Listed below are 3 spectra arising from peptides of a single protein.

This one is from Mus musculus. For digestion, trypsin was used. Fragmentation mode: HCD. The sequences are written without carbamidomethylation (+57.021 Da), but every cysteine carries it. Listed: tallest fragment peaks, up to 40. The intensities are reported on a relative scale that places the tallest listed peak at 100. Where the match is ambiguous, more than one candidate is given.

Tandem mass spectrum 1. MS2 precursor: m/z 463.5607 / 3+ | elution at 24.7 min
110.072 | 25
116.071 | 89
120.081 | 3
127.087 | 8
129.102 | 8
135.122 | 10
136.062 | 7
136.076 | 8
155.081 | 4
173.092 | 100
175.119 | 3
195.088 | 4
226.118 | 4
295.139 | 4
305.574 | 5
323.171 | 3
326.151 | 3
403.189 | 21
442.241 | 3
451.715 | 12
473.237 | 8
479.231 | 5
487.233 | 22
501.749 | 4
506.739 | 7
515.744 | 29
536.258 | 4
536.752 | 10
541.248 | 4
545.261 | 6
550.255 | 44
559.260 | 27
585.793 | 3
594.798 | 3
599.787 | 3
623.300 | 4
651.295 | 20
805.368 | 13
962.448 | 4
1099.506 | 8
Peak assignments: 116.071 y1; 173.092 y2; 195.088 b2; 651.295 b6; 326.151 b6 2+; 805.368 b8; 403.189 b8 2+; 451.715 b9 2+; 487.233 b10 2+; 515.744 b11 2+; 559.260 b12 2+; 155.081 y2-H2O; 506.739 b11-H2O 2+; 1099.506 b12-H2O; 550.255 b12-H2O 2+; 599.787 b13-H2O 2+; 623.300 a6; 226.118 int(GPA); 323.171 int(PGPA); 110.072 Imm-H
Possible identities:
1. HGNRGEPGPAGSVGP | 99%

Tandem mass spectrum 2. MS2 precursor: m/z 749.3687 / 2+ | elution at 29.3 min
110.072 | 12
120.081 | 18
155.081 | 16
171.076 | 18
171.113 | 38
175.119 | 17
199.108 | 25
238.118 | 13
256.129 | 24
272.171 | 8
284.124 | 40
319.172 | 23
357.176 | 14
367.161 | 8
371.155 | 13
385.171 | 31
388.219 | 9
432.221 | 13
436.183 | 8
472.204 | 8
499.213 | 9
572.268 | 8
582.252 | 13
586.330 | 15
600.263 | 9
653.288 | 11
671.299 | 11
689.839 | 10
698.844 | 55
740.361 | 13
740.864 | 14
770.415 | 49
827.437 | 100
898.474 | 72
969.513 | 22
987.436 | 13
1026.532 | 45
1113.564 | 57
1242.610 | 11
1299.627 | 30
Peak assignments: 175.119 y1; 319.172 y3; 586.330 y6; 770.415 y8; 827.437 y9; 898.474 y10; 969.513 y11; 1026.532 y12; 1113.564 y13; 1242.610 y14; 1299.627 y15; 698.844 y16 2+; 199.108 b2; 256.129 b3; 385.171 b4; 472.204 b5; 600.263 b7; 671.299 b8; 689.839 y16-H2O 2+; 238.118 b3-H2O; 367.161 b4-H2O; 582.252 b7-H2O; 653.288 b8-H2O; 171.113 a2; 357.176 a4; 572.268 a7; 740.361 p-H2O 2+; 155.081 int(PG); 284.124 int(PGE); 371.155 int(PGES); 499.213 int(PGESGA); 740.864 p-H2O 2+ isotope
Possible identities:
1. TPGESGAAGPSGPIGSR | 99%

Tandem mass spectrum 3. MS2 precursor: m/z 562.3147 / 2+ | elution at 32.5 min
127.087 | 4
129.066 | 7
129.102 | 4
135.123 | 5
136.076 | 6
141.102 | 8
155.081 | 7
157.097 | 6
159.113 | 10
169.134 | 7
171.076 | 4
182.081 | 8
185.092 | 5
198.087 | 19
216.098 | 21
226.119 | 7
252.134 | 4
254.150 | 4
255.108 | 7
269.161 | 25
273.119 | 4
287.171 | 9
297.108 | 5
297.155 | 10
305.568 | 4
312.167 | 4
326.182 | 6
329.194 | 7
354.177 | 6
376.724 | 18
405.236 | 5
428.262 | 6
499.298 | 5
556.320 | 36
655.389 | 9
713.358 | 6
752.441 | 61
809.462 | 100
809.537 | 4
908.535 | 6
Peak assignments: 329.194 y3; 428.262 y4; 499.298 y5; 556.320 y6; 655.389 y7; 752.441 y8; 376.724 y8 2+; 809.462 y9; 405.236 y9 2+; 908.535 y10; 129.066 b2; 216.098 b3; 312.167 y3-NH3; 198.087 b3-H2O; 297.155 b4-H2O; 354.177 b5-H2O; 127.087 int(GP-CO); 129.102 int(VG-CO); 155.081 int(GP); 157.097 int(VG); 254.150 int(VGP)
Possible identities:
1. AGSVGPVGAVGPR | 99%

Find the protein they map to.
Collagen alpha-2(I) chain (Col1a2, Q01149).

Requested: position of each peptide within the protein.
TPGESGAAGPSGPIGSR (599-615), HGNRGEPGPAGSVGP (981-995), AGSVGPVGAVGPR (990-1002).

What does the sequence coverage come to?
The protein has 1372 residues and they cover 39 of them (3%).